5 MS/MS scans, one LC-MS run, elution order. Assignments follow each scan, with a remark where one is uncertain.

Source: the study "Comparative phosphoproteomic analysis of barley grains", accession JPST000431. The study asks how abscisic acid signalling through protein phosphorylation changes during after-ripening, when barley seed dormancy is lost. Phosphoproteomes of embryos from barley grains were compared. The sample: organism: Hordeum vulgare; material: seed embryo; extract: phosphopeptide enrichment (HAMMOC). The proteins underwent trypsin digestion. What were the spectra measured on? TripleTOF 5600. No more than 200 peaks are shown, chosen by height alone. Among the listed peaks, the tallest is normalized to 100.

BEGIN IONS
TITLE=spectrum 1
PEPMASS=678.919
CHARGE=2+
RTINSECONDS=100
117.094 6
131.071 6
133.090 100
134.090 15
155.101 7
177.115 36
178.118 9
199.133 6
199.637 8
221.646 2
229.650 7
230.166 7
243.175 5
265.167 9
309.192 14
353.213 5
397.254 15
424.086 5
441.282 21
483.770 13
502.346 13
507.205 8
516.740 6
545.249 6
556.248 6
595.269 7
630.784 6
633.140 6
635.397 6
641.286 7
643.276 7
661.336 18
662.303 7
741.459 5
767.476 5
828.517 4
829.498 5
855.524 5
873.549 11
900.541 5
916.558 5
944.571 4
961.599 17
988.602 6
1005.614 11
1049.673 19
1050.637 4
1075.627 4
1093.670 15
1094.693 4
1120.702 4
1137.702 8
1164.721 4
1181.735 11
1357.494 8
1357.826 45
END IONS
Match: not identified

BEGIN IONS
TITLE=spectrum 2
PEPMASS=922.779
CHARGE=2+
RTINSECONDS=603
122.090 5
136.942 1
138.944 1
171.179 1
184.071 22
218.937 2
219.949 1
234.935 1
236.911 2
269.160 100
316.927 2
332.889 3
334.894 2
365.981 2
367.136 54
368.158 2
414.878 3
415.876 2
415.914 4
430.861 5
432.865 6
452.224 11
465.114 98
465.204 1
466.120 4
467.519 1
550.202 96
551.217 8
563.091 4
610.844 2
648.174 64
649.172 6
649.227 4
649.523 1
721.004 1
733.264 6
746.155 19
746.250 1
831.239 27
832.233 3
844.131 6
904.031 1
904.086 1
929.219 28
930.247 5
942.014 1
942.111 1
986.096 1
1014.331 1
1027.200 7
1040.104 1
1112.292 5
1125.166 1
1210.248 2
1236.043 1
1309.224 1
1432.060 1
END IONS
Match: not identified

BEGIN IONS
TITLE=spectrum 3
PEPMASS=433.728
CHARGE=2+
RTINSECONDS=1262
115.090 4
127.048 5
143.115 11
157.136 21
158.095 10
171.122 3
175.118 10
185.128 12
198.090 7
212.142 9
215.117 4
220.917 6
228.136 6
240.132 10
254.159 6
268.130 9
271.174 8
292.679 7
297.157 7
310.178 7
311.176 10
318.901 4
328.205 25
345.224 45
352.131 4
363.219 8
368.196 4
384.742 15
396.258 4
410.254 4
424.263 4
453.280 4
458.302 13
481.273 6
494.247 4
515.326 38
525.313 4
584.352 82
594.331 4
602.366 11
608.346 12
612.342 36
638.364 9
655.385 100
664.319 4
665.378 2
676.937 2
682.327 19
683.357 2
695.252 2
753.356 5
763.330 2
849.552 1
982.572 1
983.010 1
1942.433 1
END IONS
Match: LAS(+79.97)GLGLR
Match confidence: 99%
Could also be: -
Modifications: phosphorylation on S3
Explained intensity: 63%
Bonds covered: 6 of 7
Annotation:
a2 157.14
y1-NH3 158.10
y1 175.12
b2 185.13
y2-NH3 271.17
y6-H3PO4 2+ 292.68
b4-H3PO4 311.18
y3 345.22
b3 352.13
precursor-H3PO4 2+ 384.74
b5-H3PO4 424.26
y4 458.30
b6-H3PO4 481.27
y5 515.33
y6-H3PO4 584.35
y7-H3PO4 655.39
y6-H2O 664.32
y6 682.33
y7 753.36

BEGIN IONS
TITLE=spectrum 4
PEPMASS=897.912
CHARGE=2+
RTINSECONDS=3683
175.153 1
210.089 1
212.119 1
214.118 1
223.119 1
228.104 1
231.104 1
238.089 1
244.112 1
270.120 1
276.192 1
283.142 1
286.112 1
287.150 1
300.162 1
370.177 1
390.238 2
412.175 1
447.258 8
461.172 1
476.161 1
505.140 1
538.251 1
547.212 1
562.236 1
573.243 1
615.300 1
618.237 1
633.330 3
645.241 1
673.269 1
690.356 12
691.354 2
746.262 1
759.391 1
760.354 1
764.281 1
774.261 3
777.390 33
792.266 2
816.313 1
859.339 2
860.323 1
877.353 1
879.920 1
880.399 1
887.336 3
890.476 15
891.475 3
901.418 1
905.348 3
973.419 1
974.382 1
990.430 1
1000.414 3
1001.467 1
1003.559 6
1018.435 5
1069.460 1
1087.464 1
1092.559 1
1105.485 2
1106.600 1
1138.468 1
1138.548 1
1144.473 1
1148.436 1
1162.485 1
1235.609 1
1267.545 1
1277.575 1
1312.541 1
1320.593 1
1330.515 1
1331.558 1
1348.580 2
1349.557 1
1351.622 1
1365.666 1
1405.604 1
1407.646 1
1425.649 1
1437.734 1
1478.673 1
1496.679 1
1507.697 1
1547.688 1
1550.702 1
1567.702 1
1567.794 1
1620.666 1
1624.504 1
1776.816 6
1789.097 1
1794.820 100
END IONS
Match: unassigned

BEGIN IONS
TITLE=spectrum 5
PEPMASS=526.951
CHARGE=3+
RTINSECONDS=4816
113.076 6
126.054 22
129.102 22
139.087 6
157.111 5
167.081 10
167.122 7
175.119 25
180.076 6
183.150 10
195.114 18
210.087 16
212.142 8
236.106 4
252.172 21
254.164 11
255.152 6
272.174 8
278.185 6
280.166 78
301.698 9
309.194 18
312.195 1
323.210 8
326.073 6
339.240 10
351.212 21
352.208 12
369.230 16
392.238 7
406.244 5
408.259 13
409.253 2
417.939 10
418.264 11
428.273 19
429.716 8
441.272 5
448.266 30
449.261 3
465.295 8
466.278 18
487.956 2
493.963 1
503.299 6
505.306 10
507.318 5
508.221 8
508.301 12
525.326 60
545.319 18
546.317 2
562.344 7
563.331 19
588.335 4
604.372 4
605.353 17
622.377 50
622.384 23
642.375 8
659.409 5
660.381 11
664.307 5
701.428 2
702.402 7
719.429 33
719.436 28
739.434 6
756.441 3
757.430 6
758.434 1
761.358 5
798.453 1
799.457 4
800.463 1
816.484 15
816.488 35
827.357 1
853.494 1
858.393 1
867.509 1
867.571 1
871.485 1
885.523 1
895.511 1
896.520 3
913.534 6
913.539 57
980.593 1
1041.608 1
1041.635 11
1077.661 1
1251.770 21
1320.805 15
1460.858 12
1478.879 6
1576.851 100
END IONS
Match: RRPPPPT(+79.97)TPARPR
Match confidence: 50%
Could also be: RRPPPPTT(+79.97)PARPR (30%); something unlisted (20%)
Annotation, taking the likeliest candidate:
b2 2+ 157.11
y1 175.12
b4 2+ 254.16
y2 272.17
b6 2+ 351.21
y3 428.27
b4 507.32
b5 604.37
b11-H3PO4 2+ 605.35
b6 701.43
b8-H3PO4 885.52